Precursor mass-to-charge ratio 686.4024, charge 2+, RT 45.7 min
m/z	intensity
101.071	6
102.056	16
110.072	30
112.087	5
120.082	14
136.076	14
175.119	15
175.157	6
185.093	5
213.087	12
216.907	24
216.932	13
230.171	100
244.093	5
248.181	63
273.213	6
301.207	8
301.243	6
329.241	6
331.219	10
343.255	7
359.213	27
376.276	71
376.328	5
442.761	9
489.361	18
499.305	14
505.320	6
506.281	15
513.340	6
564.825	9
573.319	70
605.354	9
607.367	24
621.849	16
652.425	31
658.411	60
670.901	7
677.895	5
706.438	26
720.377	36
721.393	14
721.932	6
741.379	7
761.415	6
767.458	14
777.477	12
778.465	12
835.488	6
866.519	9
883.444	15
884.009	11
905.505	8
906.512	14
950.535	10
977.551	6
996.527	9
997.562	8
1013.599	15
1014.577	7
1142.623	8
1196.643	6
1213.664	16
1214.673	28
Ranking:
* [TMT6plex]-EFVDYLK[TMT6plex] 99%
Mods: a TMT 6/10/11-plex tag on the N-terminus and a TMT 6/10/11-plex tag on K7; Chemical formula: C60[13C]8H104N10[15N]2O17; Theoretical neutral mass: 1370.7851 Da; Bonds covered: 6 of 6; Source protein: Mitochondrial inner membrane m-AAA protease component paraplegin (Spg7, Q7TT47); Order taken from the database: none
Fragment ions:
101.071	6	none
102.056	16	imm. E
110.072	30	none
112.087	5	none
120.082	14	imm. F
136.076	14	imm. Y
175.119	15	none
175.157	6	none
185.093	5	none
213.087	12	none
216.907	24	none
216.932	13	none
230.171	100	tag ion
244.093	5	none
248.181	63	none
273.213	6	none
301.207	8	none
301.243	6	none
329.241	6	none
331.219	10	a1
343.255	7	none
359.213	27	b1
376.276	71	y1
376.328	5	none
442.761	9	none
489.361	18	y2
499.305	14	none
505.320	6	none
506.281	15	b2
513.340	6	none
564.825	9	none
573.319	70	none
605.354	9	b3
607.367	24	none
621.849	16	none
652.425	31	y3
658.411	60	none
670.901	7	none
677.895	5	prec-NH3++
706.438	26	none
720.377	36	b4
721.393	14	none
721.932	6	none
741.379	7	none
761.415	6	none
767.458	14	y4
777.477	12	none
778.465	12	none
835.488	6	none
866.519	9	y5
883.444	15	b5
884.009	11	none
905.505	8	none
906.512	14	none
950.535	10	none
977.551	6	none
996.527	9	b6
997.562	8	none
1013.599	15	y6
1014.577	7	none
1142.623	8	none
1196.643	6	none
1213.664	16	none
1214.673	28	none

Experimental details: Sample: Rattus norvegicus. Protease used: trypsin. These are HCD spectra acquired on Q Exactive HF.